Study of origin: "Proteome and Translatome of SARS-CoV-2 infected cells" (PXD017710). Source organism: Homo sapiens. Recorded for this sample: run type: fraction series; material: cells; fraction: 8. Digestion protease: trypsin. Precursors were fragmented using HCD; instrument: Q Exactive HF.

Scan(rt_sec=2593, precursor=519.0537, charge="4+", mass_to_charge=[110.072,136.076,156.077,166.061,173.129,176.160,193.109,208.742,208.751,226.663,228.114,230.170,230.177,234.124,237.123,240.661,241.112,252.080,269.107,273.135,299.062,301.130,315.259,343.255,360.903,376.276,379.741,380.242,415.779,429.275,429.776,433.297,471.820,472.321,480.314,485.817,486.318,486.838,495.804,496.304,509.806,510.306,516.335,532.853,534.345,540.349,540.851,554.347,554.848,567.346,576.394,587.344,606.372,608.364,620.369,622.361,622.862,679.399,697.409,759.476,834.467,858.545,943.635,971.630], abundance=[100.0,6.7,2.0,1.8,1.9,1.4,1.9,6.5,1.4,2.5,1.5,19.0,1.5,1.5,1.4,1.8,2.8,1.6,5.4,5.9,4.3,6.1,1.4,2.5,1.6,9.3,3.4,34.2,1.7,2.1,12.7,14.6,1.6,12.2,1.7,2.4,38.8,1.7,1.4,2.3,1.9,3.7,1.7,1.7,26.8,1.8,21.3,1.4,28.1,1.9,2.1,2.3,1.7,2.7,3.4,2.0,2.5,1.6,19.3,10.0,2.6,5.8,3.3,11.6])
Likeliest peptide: (tmt)-K(tmt)GDVLHMHYTGK(tmt) 0.99
Mods: a TMT 6/10/11-plex tag on the N-terminus, a TMT 6/10/11-plex tag on K1 and a TMT 6/10/11-plex tag on K12; Monoisotopic mass: 2072.1810 Da; Mass error: +2.3 ppm; Matched intensity: 76%; Bond coverage: 9 of 11; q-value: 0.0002; Protein match: Peptidyl-prolyl cis-trans isomerase FKBP2 (FKBP2, P26885); Position in protein: 48-59; Taxon: Homo sapiens; Order not fixed by the main ion series: K1-D3
What each peak is:
110.072,H immonium
136.076,Y immonium
230.170,tag ion
241.112,HM-CO internal
269.107,HM internal
273.135,HY-CO internal
301.130,HY internal
376.276,y1
380.242,b3++
429.776,b4++
433.297,y2
486.318,b5++
516.335,y3-H2O
534.345,y3
554.848,b6++
620.369,b7++
679.399,y4-H2O
697.409,y4
759.476,b3
834.467,y5
858.545,b4
943.635,a5
971.630,b5